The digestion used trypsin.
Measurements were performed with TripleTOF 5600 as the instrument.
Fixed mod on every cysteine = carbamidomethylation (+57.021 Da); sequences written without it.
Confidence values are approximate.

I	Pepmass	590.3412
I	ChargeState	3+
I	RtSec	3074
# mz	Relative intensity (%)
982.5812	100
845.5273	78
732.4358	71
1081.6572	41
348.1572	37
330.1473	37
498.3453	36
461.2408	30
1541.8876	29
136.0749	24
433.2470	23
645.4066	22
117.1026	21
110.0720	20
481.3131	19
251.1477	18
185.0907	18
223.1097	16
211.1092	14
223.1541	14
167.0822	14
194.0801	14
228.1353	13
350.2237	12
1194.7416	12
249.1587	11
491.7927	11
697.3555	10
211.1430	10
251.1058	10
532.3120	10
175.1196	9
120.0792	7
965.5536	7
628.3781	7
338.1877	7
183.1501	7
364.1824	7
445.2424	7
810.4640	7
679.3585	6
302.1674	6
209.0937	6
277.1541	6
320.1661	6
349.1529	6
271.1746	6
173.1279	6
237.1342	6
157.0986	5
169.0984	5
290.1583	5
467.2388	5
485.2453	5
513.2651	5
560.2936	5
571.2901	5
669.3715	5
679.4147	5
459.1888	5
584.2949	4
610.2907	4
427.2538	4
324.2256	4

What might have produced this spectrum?
VQPSYLVHLSFPLLR - 99%

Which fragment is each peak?
Imm-H = 110.0720; Imm-F = 120.0792; Imm-Y = 136.0749; internal PS-CO = 157.0986; internal PS-H2O = 167.0822; y1 = 175.1196; internal PL-CO = 183.1501; internal PS = 185.0907; b2-NH3 = 211.1092; internal PL = 211.1430; internal SY-CO = 223.1097; b2 = 228.1353; internal VH = 237.1342; internal YL-CO = 249.1587; internal SY = 251.1058; y2-NH3 = 271.1746; internal YL = 277.1541; internal PSY-H2O = 330.1473; internal PSY = 348.1572; internal PSYL = 461.2408; y4-NH3 = 481.3131; y8++ = 491.7927; y4 = 498.3453; y5-NH3 = 628.3781; y5 = 645.4066; y11++ = 679.4147; y6 = 732.4358; y7 = 845.5273; y8-NH3 = 965.5536; y8 = 982.5812; y9 = 1081.6572; y10 = 1194.7416; y13 = 1541.8876

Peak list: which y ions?
y1, y4, y5, y6, y7, y8, y9, y10, y11 and y13.

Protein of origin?
CUB domain-containing protein (LOC103351441, A0A5F9C668), residues 116 to 130.

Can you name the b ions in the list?
b2.